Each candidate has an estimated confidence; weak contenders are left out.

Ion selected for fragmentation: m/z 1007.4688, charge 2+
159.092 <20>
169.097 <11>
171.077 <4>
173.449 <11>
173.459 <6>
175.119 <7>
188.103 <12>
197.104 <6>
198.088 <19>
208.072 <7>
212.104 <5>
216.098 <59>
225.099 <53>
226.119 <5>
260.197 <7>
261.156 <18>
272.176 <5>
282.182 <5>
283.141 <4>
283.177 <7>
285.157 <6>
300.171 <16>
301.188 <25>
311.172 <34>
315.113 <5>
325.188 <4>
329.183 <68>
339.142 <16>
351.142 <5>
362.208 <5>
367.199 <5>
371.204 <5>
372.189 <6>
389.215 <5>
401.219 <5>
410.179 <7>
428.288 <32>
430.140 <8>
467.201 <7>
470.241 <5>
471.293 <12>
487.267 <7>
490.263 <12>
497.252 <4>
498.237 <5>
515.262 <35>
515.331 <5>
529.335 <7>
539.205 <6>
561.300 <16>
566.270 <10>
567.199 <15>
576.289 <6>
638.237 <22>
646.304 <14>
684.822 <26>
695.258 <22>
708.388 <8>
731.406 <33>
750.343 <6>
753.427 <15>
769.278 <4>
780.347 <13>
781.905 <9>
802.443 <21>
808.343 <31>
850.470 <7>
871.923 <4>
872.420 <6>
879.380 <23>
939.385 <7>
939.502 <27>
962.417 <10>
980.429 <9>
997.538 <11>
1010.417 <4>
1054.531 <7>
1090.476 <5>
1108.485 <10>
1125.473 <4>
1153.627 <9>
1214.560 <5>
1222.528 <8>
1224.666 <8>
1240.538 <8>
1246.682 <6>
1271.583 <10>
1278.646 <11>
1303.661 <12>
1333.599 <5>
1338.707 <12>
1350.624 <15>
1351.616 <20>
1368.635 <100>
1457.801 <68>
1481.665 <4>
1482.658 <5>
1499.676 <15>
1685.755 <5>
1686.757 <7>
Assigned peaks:
ion	m/z
y2 +NK	261.16
y3 +Q	389.22
y4 +T	490.26
y5 +A	561.30
y7 +GI	731.41
y8 +A	802.44
y9 +H	939.50
y10 +D	1054.53
y11 +C[+57.0215]	1214.56
y12 +G	1271.58
y13 +P	1368.64
y13 2+	684.82
y14 +M	1499.68
y14 2+	750.34
y15 +W	1685.76
b2 +NT	216.10
b3 +L	329.18
b4 +W	515.26
b5 +M	646.30
y3-H2O	371.20
y3-NH3	372.19
y13-H2O	1350.62
y13-NH3	1351.62
y14-H2O	1481.67
y14-NH3	1482.66
b2-H2O	198.09
b3-H2O	311.17
b4-H2O	497.25
b4-NH3	498.24
a2	188.10
a3	301.19
a4	487.27
internal LW-CO	272.18
internal LW	300.17
internal PGC[+57.0215]	315.11
internal TLW	401.22
internal PGC[+57.0215]D	430.14
internal PGC[+57.0215]DH	567.20
internal PGC[+57.0215]DHA	638.24
Imm-W	159.09
y15 M+1	1686.76
Best hit: NTLWMPGC[+57.0215]DHAGIATQNK
Confidence: 99%
Theoretical neutral mass: 2012.9197 Da; Error: +1.7 ppm; Cleavages seen: 14 of 17; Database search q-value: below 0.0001; Species: Fusobacterium nucleatum; Order not fixed by the main ion series: N1-T2, G12-I13, N17-K18

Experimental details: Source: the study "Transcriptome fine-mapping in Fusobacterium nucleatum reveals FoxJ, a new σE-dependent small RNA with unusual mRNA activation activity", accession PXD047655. Taxonomy: Fusobacterium nucleatum subsp. nucleatum ATCC 23726. Recorded for this sample: strain: ATCC 23726; material: cells; genome: NZ_CP028109.1. The peptides result from digestion with trypsin. Measured on Orbitrap Fusion (HCD).